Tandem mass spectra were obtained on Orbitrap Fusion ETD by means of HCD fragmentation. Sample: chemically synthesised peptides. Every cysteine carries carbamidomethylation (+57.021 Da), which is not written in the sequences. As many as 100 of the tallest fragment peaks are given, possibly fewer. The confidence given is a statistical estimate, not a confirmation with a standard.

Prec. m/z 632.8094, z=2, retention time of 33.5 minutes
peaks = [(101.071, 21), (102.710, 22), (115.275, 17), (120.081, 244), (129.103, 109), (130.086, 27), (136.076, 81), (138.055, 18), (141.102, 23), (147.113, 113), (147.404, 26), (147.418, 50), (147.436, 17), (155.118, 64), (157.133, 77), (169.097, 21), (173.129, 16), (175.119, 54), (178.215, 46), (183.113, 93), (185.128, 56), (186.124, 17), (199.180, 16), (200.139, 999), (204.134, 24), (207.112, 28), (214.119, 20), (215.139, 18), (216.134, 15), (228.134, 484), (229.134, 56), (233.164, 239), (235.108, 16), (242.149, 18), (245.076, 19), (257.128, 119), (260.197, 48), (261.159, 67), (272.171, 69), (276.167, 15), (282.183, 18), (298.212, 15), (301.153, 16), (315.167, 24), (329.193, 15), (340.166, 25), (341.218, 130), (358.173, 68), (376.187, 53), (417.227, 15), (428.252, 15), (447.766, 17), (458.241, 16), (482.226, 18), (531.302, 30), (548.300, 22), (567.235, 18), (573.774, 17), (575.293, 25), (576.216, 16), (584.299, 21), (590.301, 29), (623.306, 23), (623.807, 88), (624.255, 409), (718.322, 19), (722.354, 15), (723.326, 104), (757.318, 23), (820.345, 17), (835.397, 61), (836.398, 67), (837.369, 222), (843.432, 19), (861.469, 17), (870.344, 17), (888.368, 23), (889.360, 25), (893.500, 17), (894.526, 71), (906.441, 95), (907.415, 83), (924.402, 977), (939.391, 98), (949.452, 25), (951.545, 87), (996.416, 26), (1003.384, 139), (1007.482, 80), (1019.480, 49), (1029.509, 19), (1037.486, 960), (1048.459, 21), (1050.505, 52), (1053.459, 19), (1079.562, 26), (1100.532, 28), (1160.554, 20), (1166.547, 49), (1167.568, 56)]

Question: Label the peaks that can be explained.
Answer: 175.119: y(1) +R, 276.167: y(2) +T, 567.235: y(4) +CM, 624.255: y(5) +G, 723.326: y(6) +V, 837.369: y(7) +N, 924.402: y(8) +S, 1037.486: y(9) +I, 228.134: b(2) +NI, 341.218: b(3) +I, 428.252: b(4) +S, 820.345: y(7)-NH3, 1019.480: y(9)-H2O, 200.139: a(2), 623.807: parent-H2O^2+, 186.124: int(NV-CO), 214.119: int(NV), 301.153: int(SNV), 315.167: int(ISN), 358.173: int(SNVG), 229.134: b(2) isotope

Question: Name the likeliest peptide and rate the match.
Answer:
1. NIISNVGCMTR	high

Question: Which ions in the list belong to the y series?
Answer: y1, y2, y4, y5, y6, y7, y8 and y9.

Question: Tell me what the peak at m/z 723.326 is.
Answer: Assignment for m/z 723.326: y(6), i.e. the last 6 residues (VGCMTR), charge 1+.